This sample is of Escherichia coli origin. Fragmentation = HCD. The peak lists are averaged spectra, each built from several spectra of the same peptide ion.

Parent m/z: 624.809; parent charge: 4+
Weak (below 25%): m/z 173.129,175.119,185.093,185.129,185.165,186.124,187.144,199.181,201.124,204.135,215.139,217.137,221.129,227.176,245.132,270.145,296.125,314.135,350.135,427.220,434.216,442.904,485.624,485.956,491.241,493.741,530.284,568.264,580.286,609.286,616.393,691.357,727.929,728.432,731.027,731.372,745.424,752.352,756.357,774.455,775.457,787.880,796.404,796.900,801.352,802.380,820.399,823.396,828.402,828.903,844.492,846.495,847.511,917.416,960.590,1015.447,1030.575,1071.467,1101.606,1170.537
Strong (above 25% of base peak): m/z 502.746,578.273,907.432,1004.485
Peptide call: GKEQHVTIPAHQVNAEF(+0.98)FEEGK (prob. 90%)
PTMs: deamidation on F17 | Cleavages seen: 7 of 21 | From protein: Glutamine synthetase (glnA, P0A9C5) | Stretches of unproven order: G1-K2, E3-H5, V6-I8, P9-Q12, N14-F17, F18-E20, G21-K22
Peaks accounted for:
204.135  y2 +GK
609.286  y5 +FEE
1071.467  y9
1170.537  y10 +V
802.380  y14^2
186.124  b2 +GK
580.286  b5 +EQH
442.904  b12^3